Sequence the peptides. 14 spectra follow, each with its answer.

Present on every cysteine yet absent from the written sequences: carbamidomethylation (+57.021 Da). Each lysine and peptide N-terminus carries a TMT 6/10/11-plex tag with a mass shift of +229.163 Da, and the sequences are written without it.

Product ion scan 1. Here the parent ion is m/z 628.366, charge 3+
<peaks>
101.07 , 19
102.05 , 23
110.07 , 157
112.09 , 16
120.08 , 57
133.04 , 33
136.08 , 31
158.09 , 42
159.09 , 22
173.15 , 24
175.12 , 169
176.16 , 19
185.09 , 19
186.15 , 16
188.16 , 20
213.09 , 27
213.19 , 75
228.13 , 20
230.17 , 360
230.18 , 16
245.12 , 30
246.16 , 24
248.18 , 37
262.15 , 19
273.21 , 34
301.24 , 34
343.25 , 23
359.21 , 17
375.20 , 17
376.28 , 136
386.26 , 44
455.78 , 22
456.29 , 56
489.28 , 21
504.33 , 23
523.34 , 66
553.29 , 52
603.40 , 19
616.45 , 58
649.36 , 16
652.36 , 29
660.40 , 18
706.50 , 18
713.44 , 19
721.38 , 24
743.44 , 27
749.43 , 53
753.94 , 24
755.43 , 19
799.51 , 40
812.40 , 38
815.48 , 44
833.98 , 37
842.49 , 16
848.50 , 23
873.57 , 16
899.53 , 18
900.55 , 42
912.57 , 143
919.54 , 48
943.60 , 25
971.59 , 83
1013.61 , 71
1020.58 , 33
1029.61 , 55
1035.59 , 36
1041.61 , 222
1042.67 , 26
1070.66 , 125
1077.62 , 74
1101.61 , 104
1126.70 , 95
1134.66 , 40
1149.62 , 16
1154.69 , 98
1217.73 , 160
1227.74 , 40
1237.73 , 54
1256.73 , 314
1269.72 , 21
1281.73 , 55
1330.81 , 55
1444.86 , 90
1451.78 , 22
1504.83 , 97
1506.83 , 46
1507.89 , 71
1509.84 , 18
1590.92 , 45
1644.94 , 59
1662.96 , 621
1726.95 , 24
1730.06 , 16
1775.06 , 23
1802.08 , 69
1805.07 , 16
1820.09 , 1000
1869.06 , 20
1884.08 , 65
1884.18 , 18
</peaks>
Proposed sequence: M(ox)KETAVFINISR 90%
Identified fragments: 175.12 = y1, 262.15 = y2, 489.28 = y4, 749.43 = y6, 848.50 = y7, 919.54 = y8, 1020.58 = y9, 1149.62 = y10, 1035.59 = b5, 1134.66 = b6, 1281.73 = b7, 158.09 = y1-NH3, 245.12 = y2-NH3, 799.51 = b3-CH4SO, 900.55 = b4-CH4SO, 971.59 = b5-CH4SO, 1070.66 = b6-CH4SO, 1217.73 = b7-CH4SO, 1330.81 = b8-CH4SO, 1444.86 = b9-CH4SO, 102.05 = immonium E, 112.09 = immonium R-NH3, 120.08 = immonium F, 230.17 = tag ion

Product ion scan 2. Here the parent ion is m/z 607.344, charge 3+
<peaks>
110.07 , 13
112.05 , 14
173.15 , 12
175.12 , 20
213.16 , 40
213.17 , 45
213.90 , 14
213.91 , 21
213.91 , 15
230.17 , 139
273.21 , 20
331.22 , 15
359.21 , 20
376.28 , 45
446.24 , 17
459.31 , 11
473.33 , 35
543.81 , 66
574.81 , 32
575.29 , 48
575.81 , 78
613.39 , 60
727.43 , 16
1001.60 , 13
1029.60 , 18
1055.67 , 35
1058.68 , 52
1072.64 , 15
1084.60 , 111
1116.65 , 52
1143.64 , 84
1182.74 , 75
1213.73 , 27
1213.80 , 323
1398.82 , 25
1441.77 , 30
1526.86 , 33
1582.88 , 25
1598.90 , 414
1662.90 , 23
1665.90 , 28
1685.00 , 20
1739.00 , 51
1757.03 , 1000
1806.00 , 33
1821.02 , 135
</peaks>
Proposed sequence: ESEPKNPGM(ox)K 90%
Identified fragments: 376.28 = y1, 359.21 = b1, 446.24 = b2, 575.29 = b3, 1029.60 = b5, 1143.64 = b6, 459.31 = y2-CH4SO, 613.39 = y4-CH4SO, 727.43 = y5-CH4SO, 331.22 = a1, 1001.60 = a5, 230.17 = tag ion

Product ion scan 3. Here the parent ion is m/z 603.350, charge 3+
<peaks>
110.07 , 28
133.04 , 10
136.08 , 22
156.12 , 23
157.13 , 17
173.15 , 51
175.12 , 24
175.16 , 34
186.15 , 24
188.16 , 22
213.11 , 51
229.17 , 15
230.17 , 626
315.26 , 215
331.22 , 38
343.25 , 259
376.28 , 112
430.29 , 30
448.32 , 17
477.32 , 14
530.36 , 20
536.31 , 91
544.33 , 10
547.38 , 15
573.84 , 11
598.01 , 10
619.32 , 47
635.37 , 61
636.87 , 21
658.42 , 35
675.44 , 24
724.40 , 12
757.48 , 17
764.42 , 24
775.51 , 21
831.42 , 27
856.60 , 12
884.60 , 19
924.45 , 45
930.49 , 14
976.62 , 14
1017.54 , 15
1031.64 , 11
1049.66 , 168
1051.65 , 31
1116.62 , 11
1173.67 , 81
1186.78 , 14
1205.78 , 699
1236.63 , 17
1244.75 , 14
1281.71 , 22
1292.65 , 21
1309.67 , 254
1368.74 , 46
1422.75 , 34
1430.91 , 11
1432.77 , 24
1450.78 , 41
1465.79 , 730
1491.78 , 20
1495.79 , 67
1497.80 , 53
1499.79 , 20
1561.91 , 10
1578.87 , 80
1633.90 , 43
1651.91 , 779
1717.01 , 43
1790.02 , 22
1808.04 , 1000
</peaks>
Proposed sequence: LPSKCEVCK 99%
Identified fragments: 376.28 = y1, 536.31 = y2, 635.37 = y3, 764.42 = y4, 924.45 = y5, 1281.71 = y6, 1368.74 = y7, 1465.79 = y8, 343.25 = b1, 884.60 = b4, 1173.67 = b6, 636.87 = b7++, 1432.77 = b8, 724.40 = y8-H2O++, 315.26 = a1, 856.60 = a4, 1808.04 = prec, 831.42 = internal PSKCE, 930.49 = internal PSKCEV, 133.04 = immonium C(cam), 230.17 = tag ion

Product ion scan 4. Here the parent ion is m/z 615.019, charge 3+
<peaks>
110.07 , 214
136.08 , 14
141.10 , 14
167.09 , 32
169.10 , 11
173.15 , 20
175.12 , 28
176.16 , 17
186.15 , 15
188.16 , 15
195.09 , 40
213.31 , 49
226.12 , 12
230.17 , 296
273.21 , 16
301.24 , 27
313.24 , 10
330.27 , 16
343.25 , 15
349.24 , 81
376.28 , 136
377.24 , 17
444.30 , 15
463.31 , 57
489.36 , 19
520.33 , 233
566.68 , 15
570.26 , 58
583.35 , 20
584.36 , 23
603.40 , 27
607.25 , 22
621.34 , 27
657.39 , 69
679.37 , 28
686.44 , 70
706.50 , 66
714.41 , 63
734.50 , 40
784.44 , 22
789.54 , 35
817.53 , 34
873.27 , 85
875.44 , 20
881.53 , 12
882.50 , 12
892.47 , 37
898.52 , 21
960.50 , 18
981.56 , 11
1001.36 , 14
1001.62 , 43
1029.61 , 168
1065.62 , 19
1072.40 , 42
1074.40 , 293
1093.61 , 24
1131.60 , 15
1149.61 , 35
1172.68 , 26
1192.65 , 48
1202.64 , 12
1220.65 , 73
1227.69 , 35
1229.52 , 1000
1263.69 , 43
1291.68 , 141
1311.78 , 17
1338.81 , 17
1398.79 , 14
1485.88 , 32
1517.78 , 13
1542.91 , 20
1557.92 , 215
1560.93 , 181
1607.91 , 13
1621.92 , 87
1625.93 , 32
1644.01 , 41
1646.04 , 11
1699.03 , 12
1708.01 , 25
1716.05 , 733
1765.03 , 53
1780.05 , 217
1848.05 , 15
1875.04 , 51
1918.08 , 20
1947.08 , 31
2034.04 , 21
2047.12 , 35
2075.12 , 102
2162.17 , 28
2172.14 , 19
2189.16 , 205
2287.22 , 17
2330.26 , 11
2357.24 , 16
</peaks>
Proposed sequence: FKM(ox)PDM(ox)NIK 90%
Identified fragments: 376.28 = y1, 489.36 = y2, 603.40 = y3, 377.24 = b1, 734.50 = b2, 881.53 = b3, 1093.61 = b5, 686.44 = y4-CH4SO, 898.52 = y6-CH4SO, 817.53 = b3-CH4SO, 1029.61 = b5-CH4SO, 349.24 = a1, 706.50 = a2, 1065.62 = a5, 230.17 = tag ion

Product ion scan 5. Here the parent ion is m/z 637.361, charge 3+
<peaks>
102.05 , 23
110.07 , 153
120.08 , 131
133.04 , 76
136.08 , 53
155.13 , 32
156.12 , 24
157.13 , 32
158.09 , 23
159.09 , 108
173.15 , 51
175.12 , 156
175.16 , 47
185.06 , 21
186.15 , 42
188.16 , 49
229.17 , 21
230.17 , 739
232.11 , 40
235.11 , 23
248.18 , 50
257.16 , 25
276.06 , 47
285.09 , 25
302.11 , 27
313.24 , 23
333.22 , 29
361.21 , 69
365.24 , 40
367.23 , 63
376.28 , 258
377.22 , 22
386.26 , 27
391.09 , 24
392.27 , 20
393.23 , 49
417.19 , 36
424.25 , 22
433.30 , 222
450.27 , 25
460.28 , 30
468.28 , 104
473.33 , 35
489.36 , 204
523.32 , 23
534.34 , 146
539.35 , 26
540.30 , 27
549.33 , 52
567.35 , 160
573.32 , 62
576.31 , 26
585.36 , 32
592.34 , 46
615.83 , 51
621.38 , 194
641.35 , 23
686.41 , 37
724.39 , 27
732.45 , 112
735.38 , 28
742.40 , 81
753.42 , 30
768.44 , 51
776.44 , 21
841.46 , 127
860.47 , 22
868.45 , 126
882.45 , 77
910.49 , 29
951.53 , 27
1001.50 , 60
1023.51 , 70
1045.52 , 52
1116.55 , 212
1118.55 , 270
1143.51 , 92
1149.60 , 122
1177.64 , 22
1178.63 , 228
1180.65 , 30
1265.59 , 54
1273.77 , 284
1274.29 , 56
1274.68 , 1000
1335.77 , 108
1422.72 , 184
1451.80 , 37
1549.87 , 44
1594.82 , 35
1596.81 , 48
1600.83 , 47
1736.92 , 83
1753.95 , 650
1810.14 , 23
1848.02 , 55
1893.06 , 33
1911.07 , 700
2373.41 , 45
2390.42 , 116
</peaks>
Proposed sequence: MVDKMDQDLK 90%
Identified fragments: 376.28 = y1, 489.36 = y2, 732.45 = y4, 1335.77 = y7, 1549.87 = y9, 361.21 = b1, 460.28 = b2, 1178.63 = b6, 333.22 = a1, 230.17 = tag ion

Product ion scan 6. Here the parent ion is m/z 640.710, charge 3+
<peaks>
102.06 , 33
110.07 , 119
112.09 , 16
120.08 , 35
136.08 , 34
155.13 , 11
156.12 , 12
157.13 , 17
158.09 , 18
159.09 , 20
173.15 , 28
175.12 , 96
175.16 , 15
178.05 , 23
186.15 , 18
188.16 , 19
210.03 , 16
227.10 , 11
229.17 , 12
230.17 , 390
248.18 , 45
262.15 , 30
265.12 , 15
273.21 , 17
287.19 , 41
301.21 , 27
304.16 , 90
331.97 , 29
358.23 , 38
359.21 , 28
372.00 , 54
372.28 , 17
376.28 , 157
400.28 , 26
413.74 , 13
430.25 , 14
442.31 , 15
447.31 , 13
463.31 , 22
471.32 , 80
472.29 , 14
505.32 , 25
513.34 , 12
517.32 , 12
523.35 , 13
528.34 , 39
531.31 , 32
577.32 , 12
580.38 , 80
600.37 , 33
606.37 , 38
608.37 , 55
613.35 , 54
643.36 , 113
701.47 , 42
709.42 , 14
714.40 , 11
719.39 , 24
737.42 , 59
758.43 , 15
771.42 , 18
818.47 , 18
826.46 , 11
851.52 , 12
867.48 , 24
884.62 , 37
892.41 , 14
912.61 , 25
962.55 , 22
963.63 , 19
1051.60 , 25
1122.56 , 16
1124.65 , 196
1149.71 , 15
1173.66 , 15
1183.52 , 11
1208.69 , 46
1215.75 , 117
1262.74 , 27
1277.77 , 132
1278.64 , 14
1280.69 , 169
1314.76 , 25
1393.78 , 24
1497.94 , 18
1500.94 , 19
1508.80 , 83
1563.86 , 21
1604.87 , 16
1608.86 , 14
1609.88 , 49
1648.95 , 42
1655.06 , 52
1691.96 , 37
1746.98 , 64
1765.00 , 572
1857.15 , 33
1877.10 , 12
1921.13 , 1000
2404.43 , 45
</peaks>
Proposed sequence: GLQDAGWKTEK 90%
Identified fragments: 376.28 = y1, 505.32 = y2, 606.37 = y3, 963.63 = y4, 1149.71 = y5, 1277.77 = y7, 287.19 = b1, 400.28 = b2, 528.34 = b3, 643.36 = b4, 714.40 = b5, 771.42 = b6, 1314.76 = b8, 372.28 = a2, 102.06 = immonium E, 159.09 = immonium W, 230.17 = tag ion

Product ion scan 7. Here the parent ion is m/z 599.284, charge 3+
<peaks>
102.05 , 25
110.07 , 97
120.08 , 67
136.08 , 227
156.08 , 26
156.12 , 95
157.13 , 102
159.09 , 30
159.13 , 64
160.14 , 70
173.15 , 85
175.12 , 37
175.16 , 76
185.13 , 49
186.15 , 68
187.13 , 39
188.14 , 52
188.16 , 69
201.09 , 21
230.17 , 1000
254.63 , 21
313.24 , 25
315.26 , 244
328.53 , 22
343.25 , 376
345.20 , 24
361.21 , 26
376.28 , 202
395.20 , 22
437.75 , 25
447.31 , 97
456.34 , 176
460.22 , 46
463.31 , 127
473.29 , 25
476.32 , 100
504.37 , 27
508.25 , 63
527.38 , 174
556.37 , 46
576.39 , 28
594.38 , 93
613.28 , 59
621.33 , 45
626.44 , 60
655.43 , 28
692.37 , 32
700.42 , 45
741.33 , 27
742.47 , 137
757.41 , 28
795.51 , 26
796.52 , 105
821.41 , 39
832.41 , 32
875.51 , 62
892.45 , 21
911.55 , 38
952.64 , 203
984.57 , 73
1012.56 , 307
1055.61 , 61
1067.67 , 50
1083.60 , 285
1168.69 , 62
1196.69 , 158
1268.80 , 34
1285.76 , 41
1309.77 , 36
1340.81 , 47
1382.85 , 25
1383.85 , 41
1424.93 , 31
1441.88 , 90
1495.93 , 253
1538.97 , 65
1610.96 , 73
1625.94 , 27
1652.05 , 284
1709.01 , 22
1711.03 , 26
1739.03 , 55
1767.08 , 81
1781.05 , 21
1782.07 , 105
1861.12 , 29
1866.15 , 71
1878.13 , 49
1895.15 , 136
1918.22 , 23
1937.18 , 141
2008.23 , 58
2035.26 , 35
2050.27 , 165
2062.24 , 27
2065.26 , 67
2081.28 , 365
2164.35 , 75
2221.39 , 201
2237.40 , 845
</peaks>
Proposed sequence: MM(ox)IAEAYQSMYGR 85%
Identified fragments: 175.12 = y1, 395.20 = y3, 613.28 = y5, 741.33 = y6, 361.21 = b1, 508.25 = b2, 621.33 = b3, 692.37 = b4, 821.41 = b5, 892.45 = b6, 757.41 = b5-CH4SO, 102.05 = immonium E, 136.08 = immonium Y, 230.17 = tag ion

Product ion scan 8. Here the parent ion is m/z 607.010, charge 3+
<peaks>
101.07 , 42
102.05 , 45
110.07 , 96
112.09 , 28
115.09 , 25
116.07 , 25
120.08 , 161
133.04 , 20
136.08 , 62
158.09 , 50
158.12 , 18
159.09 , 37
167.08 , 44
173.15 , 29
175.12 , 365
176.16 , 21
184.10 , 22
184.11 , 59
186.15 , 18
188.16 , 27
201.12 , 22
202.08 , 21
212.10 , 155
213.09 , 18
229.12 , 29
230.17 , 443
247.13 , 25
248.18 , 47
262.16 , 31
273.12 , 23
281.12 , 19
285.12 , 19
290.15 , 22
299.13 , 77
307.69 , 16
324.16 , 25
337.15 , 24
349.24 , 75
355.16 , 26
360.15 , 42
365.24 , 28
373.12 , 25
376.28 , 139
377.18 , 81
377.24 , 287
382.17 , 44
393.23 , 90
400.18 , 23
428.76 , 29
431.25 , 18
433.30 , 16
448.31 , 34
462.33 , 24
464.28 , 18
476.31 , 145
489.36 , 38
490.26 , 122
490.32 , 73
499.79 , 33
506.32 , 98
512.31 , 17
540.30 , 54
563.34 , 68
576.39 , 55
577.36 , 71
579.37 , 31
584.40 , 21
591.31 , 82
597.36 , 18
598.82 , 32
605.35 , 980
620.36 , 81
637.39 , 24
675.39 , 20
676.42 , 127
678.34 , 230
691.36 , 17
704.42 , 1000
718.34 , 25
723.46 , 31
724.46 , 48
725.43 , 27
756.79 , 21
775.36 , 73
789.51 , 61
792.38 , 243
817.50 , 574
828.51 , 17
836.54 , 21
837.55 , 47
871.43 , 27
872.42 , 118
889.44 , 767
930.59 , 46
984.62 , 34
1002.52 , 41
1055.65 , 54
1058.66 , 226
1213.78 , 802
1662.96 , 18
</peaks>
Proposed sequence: FVEVLLPNSTLSDR 99%
Identified fragments: 175.12 = y1, 290.15 = y2, 377.18 = y3, 490.26 = y4, 591.31 = y5, 678.34 = y6, 792.38 = y7, 889.44 = y8, 1002.52 = y9, 377.24 = b1, 476.31 = b2, 605.35 = b3, 704.42 = b4, 817.50 = b5, 930.59 = b6, 158.09 = y1-NH3, 273.12 = y2-NH3, 360.15 = y3-NH3, 775.36 = y7-NH3, 871.43 = y8-H2O, 872.42 = y8-NH3, 349.24 = a1, 448.31 = a2, 577.36 = a3, 676.42 = a4, 789.51 = a5, 184.11 = internal PN-CO, 201.12 = internal LS, 202.08 = internal NS, 212.10 = internal PN, 229.12 = internal VE, 281.12 = internal PNS-H2O, 299.13 = internal PNS, 400.18 = internal PNST, 102.05 = immonium E, 112.09 = immonium R-NH3, 120.08 = immonium F, 230.17 = tag ion

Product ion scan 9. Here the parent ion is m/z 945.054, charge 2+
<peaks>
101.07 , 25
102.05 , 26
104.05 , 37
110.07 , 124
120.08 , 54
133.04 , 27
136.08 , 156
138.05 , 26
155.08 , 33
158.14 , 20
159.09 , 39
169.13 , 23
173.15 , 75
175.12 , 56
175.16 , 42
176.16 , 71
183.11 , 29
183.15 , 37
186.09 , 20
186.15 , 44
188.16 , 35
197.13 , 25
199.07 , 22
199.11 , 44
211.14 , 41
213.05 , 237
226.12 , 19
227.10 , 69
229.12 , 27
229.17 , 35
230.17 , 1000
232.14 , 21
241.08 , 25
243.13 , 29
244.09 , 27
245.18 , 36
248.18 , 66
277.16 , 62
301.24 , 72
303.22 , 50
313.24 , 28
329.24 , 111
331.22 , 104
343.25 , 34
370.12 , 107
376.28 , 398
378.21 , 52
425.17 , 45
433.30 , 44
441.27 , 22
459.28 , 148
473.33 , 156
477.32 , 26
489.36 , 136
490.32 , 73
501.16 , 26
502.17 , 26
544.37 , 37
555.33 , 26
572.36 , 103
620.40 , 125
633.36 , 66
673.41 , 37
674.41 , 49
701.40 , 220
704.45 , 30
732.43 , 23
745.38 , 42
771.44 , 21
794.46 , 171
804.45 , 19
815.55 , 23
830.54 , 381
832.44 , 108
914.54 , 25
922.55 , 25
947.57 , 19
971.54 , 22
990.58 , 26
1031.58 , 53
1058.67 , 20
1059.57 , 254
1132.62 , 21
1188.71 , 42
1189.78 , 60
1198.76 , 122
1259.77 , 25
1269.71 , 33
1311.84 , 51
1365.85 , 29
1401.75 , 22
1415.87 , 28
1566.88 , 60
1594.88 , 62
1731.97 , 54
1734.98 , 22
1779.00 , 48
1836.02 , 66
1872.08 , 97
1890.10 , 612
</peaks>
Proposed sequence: TQLEMNLPLMIK 99%
Identified fragments: 376.28 = y1, 489.36 = y2, 620.40 = y3, 830.54 = y5, 1188.71 = y8, 331.22 = b1, 459.28 = b2, 572.36 = b3, 701.40 = b4, 832.44 = b5, 1059.57 = b7, 1269.71 = b9, 771.44 = y11-NH3++, 441.27 = b2-H2O, 555.33 = b3-NH3, 303.22 = a1, 544.37 = a3, 673.41 = a4, 804.45 = a5, 1031.58 = a7, 101.07 = immonium Q, 102.05 = immonium E, 104.05 = immonium M, 230.17 = tag ion

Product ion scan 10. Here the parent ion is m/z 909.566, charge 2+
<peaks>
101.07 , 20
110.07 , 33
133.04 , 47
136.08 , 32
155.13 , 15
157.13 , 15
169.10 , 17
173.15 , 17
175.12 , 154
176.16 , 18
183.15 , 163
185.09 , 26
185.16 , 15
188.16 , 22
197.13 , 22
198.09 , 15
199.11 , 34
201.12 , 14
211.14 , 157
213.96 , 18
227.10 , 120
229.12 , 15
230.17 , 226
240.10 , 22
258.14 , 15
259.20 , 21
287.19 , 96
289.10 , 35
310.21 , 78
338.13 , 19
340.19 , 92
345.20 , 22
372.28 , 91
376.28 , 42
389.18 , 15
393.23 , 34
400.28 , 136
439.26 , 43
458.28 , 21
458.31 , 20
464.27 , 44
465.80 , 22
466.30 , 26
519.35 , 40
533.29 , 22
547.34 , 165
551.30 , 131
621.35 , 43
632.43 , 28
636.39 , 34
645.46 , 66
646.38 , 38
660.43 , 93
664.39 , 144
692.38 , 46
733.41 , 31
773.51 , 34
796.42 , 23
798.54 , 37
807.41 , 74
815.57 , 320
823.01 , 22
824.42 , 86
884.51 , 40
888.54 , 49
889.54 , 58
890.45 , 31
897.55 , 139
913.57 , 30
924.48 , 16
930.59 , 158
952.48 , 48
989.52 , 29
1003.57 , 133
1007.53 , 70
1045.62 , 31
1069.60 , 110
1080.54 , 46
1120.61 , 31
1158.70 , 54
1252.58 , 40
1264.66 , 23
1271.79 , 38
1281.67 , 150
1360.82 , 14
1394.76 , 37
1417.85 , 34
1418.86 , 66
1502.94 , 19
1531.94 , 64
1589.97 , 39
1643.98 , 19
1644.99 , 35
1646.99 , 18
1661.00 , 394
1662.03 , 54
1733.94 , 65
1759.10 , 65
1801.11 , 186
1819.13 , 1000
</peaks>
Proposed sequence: GLFIIDDKGILR 99%
Identified fragments: 175.12 = y1, 458.31 = y4, 815.57 = y5, 930.59 = y6, 465.80 = y6++, 1045.62 = y7, 1158.70 = y8, 1271.79 = y9, 636.39 = y9++, 1418.86 = y10, 1531.94 = y11, 287.19 = b1, 400.28 = b2, 547.34 = b3, 660.43 = b4, 773.51 = b5, 888.54 = b6, 1003.57 = b7, 1360.82 = b8, 1417.85 = b9, 798.54 = y5-NH3, 913.57 = y6-NH3, 259.20 = a1, 372.28 = a2, 519.35 = a3, 632.43 = a4, 230.17 = tag ion, 466.30 = y6++ M+1

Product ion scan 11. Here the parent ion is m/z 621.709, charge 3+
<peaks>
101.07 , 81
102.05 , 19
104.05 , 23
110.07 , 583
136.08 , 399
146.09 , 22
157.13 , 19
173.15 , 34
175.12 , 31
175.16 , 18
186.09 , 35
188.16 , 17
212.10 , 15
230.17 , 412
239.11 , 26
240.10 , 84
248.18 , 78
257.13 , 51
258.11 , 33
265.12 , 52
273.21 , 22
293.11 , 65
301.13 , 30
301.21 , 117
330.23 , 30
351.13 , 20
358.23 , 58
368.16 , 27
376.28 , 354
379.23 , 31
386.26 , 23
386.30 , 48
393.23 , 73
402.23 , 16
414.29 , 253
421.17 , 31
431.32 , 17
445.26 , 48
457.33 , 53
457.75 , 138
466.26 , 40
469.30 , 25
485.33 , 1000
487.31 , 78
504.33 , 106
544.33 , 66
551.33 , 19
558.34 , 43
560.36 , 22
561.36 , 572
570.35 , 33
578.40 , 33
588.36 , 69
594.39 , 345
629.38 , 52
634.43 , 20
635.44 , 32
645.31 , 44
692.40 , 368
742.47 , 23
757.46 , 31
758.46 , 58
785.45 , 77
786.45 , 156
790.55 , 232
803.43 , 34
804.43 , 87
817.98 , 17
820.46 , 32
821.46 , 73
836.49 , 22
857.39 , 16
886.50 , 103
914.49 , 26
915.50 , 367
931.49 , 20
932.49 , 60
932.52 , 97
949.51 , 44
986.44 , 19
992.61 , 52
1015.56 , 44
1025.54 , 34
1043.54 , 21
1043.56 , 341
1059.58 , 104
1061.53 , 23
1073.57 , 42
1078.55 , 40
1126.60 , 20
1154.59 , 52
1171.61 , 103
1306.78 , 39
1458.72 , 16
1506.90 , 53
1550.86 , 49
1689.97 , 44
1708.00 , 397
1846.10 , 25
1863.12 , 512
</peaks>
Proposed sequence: QSLAIESDGKK 90%
Identified fragments: 376.28 = y1, 790.55 = y3, 992.61 = y5, 358.23 = b1, 445.26 = b2, 558.34 = b3, 629.38 = b4, 742.47 = b5, 1073.57 = b8, 330.23 = a1, 1863.12 = prec, 101.07 = immonium Q, 102.05 = immonium E, 230.17 = tag ion

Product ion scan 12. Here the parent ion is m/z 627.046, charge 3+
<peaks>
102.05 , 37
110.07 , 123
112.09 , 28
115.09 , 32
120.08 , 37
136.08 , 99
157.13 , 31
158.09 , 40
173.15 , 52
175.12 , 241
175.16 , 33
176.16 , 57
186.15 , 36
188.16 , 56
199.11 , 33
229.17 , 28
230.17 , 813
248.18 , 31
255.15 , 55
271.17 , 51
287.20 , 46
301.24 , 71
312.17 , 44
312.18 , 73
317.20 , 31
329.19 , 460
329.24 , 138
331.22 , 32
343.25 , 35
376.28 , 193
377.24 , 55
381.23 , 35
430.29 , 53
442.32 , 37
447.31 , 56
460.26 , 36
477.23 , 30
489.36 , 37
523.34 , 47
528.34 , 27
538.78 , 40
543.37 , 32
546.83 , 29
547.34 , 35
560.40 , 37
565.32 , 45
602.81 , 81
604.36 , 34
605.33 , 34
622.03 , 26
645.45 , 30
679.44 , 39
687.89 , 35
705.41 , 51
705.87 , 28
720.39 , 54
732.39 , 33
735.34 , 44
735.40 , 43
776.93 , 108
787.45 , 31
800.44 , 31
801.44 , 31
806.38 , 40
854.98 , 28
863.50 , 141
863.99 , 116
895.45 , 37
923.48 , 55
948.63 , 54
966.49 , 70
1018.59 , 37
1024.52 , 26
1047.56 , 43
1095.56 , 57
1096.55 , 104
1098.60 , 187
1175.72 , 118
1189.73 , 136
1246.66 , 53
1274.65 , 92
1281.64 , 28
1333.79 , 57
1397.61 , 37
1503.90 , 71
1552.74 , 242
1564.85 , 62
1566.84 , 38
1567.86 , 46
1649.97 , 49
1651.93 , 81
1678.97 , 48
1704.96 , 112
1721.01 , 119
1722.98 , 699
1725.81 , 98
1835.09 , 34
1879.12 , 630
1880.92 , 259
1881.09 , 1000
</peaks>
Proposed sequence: FGLGTPEKNTK 90%
Identified fragments: 376.28 = y1, 948.63 = y4, 377.24 = b1, 547.34 = b3, 604.36 = b4, 705.41 = b5, 1879.12 = prec, 102.05 = immonium E, 120.08 = immonium F, 230.17 = tag ion

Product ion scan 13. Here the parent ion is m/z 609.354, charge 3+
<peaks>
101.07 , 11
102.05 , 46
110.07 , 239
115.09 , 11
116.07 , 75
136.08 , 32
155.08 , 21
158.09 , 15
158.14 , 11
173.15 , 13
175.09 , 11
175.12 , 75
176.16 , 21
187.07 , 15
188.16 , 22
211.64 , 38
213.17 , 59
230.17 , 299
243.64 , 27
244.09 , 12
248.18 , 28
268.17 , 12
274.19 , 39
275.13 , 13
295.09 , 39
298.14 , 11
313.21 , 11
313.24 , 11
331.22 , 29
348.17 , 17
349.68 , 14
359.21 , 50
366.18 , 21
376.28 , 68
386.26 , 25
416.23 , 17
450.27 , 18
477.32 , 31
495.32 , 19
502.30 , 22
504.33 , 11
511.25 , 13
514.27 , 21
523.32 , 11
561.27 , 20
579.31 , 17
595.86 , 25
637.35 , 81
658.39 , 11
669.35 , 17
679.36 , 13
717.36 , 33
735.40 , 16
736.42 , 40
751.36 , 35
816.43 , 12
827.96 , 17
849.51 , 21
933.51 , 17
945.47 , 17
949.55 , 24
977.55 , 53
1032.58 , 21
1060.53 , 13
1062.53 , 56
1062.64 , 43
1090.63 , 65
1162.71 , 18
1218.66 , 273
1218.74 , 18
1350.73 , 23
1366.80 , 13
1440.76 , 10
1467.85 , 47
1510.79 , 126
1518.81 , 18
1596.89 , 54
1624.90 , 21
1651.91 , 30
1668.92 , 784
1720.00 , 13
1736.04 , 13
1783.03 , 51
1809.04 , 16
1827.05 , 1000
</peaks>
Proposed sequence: ETCKLVCTK 90%
Identified fragments: 376.28 = y1, 477.32 = y2, 637.35 = y3, 736.42 = y4, 849.51 = y5, 1366.80 = y7, 1467.85 = y8, 359.21 = b1, 977.55 = b4, 1090.63 = b5, 331.22 = a1, 949.55 = a4, 1062.64 = a5, 102.05 = immonium E, 230.17 = tag ion

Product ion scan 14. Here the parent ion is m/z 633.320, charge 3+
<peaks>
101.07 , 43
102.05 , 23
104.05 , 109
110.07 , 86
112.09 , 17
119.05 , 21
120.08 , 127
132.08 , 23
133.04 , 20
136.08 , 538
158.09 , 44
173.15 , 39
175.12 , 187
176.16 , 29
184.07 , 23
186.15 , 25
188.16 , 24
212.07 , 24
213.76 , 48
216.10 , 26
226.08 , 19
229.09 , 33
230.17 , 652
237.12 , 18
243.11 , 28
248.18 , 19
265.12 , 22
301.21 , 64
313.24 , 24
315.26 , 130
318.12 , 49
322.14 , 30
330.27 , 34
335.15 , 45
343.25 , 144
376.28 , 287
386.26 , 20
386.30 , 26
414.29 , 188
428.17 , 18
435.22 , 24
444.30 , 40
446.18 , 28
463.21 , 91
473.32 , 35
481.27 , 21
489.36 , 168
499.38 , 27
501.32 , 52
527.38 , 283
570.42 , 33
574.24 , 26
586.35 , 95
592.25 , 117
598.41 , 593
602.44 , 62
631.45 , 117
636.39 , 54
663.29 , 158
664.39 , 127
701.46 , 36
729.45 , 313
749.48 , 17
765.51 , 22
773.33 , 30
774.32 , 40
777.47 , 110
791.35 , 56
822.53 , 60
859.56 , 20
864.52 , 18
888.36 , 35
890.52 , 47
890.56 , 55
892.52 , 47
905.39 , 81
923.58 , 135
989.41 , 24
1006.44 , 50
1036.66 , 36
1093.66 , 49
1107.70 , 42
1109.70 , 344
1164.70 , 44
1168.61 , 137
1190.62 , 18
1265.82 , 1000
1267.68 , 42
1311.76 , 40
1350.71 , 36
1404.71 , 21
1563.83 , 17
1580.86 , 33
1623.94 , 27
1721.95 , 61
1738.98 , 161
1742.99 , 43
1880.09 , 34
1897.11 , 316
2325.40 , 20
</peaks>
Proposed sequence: ALLAMYTNQAEQCR 99%
Identified fragments: 175.12 = y1, 335.15 = y2, 463.21 = y3, 592.25 = y4, 663.29 = y5, 791.35 = y6, 905.39 = y7, 1006.44 = y8, 301.21 = b1, 414.29 = b2, 527.38 = b3, 598.41 = b4, 729.45 = b5, 892.52 = b6, 158.09 = y1-NH3, 318.12 = y2-NH3, 446.18 = y3-NH3, 574.24 = y4-H2O, 773.33 = y6-H2O, 774.32 = y6-NH3, 888.36 = y7-NH3, 989.41 = y8-NH3, 386.30 = a2, 499.38 = a3, 570.42 = a4, 701.46 = a5, 864.52 = a6, 101.07 = immonium Q, 102.05 = immonium E, 104.05 = immonium M, 112.09 = immonium R-NH3, 133.04 = immonium C(cam), 136.08 = immonium Y, 230.17 = tag ion

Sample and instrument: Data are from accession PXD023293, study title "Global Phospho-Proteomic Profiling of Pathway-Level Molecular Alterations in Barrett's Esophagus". The analysed material came from Homo sapiens. Enzyme used for proteolysis: trypsin. The peptides were measured on Q Exactive HF-X. The peak lists were processed by MaxQuant, which moves fragments of known charge to their 1+ m/z.